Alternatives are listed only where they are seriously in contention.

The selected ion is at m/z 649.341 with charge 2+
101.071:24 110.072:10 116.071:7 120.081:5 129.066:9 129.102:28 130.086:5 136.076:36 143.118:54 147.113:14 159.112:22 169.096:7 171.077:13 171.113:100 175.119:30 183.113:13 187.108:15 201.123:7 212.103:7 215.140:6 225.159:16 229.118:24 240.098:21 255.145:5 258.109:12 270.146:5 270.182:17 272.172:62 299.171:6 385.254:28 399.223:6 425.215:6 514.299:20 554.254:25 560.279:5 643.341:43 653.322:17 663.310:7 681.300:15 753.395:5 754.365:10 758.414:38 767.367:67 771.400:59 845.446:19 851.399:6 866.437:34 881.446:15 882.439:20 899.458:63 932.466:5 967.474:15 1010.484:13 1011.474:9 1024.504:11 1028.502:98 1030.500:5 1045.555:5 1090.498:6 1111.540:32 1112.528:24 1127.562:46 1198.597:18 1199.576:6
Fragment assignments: y1 (175.119) | y2 (272.172) | y3 (385.254) | y4 (514.299) | y5 (643.341) | y6 (771.400) | y7 (899.458) | y8 (1028.502) | y9 (1127.562) | y10 (1198.597) | b2 (171.113) | b3 (270.182) | b4 (399.223) | y2-NH3 (255.145) | y6-H2O (753.395) | y7-H2O (881.446) | y7-NH3 (882.439) | y8-H2O (1010.484) | y8-NH3 (1011.474) | a2 (143.118) | internal VE-CO (201.123) | internal VE (229.118) | internal EQ-H2O (240.098) | internal EQ (258.109) | Imm-Q (101.071)
Peptide matches: {"VAVEQQEELPR": "secure, 99%"}
Calculated mass: 1296.6674 Da; Share of listed intensity explained: 58%; From protein: Intraflagellar transport protein component, putative (Tb10.61.1590, Q388B0); Location: 357-367; Species: Trypanosoma brucei; Stretches of unproven order: none

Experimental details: The origin of the sample is Trypanosoma brucei. The sample: material: cells; time: bloodstream form. Cleaved with trypsin. MS instrument: Q Exactive. Note that fragments of known charge are reported as if singly charged.